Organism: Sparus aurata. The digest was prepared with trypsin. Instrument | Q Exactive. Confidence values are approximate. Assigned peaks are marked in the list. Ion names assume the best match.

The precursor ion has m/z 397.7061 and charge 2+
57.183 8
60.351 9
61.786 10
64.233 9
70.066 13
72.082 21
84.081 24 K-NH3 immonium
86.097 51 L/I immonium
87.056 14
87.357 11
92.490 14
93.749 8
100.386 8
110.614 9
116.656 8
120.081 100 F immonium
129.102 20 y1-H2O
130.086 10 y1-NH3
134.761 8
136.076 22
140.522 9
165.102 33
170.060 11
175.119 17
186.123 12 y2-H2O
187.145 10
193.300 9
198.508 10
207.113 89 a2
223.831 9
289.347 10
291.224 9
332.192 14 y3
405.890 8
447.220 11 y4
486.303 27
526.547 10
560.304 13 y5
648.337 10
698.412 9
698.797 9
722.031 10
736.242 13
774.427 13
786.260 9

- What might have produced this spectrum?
  1. SFLDQGK [highly likely]

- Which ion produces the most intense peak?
  m/z 120.081 = F immonium; the immonium ion of phenylalanine.

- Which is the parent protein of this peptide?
  Protein disulfide-isomerase (PDIA3, A0A671XUZ4), residues 282 to 288.